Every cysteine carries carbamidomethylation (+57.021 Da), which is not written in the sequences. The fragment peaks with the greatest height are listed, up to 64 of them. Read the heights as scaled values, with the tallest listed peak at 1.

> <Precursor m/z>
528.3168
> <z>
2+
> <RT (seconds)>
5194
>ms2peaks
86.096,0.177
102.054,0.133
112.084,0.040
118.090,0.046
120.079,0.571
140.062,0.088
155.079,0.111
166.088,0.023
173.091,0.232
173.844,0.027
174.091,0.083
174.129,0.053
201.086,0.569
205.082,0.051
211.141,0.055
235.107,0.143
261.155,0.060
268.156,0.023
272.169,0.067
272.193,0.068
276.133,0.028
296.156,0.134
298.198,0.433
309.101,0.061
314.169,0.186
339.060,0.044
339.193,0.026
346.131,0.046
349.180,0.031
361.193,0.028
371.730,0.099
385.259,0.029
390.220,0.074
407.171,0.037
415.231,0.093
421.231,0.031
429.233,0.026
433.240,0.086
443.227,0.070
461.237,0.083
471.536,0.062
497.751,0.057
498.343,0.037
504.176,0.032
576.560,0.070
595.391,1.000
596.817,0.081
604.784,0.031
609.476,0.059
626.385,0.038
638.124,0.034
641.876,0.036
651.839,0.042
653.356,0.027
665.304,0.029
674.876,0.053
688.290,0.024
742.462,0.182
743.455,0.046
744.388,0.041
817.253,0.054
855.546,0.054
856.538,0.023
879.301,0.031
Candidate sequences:
1. EALFPLLPR (prob. 99%)
Formula: C51H82N12O12
Monoisotopic mass: 1054.6175 Da
Bond coverage: 6 of 8
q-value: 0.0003
Protein match: Putative nitronate monooxygenase (L484_010808, W9SAP4)
Observed mass: 1054.619 Da
Order not fixed by the main ion series: E1-A2, P8-R9
Peak identities:
m/z 86.10: imm(L/I)
m/z 102.05: a1
m/z 120.08: imm(F)
m/z 173.09: a2
m/z 201.09: b2
m/z 272.17: y2
m/z 296.16: b3-H2O
m/z 298.20: y5^2
m/z 314.17: b3
m/z 371.73: y6^2
m/z 385.26: y3
m/z 443.23: b4-H2O
m/z 461.24: b4
m/z 498.34: y4
m/z 595.39: y5
m/z 653.36: b6-H2O
m/z 742.46: y6
m/z 855.55: y7

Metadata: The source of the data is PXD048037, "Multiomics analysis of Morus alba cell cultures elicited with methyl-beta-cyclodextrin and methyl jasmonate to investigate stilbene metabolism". The specimen is from Morus alba. Conditions of this sample: material: suspension culture cells; extract: total protein, phenol extraction, tryptic digest. Proteolytic enzyme: trypsin. Spectra were recorded on 6550 iFunnel Q-TOF LC/MS using CID fragmentation.